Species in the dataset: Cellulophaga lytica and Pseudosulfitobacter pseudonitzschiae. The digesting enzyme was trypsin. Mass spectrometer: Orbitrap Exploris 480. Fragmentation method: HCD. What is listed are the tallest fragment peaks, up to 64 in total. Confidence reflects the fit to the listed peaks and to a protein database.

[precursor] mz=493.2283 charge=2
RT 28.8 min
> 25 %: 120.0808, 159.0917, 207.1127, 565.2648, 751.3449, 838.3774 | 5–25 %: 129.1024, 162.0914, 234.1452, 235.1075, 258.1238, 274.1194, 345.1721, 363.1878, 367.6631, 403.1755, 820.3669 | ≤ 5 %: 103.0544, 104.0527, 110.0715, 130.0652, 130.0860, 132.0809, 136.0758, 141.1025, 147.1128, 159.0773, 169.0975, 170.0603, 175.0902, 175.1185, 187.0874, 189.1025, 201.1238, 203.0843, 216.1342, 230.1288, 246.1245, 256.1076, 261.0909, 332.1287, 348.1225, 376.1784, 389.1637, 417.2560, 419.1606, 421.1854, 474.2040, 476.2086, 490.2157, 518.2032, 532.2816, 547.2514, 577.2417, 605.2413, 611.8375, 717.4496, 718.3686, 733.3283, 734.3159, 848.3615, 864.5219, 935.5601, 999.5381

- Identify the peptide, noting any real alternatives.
    FSWAMESK | confident, 99%

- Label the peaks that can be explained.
  imm F 120.0808 | y5 565.2648 | y6 751.3449 | y7 838.3774 | imm W 159.0917 | a2 207.1127 | y2 234.1452 | y6-NH3(2+) 367.6631 | b2 235.1075 | y3 363.1878 | y1-H2O 129.1024 | internal SW 274.1194 | internal WA 258.1238 | y7-H2O 820.3669 | b3-H2O 403.1755 | y1 147.1128 | internal SW-CO 246.1245 | internal ME 261.0909 | y2-H2O 216.1342 | y1-NH3 130.0860 | internal WAME 518.2032 | internal WAM 389.1637 | internal AM 203.0843 | y6(2+) 376.1784 | internal AME 332.1287 | internal MES 348.1225 | internal WA-CO 230.1288 | y6-H2O 733.3283 | y5-H2O 547.2514 | internal AM-CO 175.0902 | internal SW-H2O 256.1076 | internal AMES 419.1606 | b3 421.1854 | y6-NH3 734.3159 | imm M 104.0527

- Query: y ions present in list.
  y1, y2, y3, y5, y6 and y7.

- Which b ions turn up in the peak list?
  b2 and b3.

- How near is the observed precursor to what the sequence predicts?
  Using the theoretical m/z of 493.2260, one obtains an error of +4.6 ppm.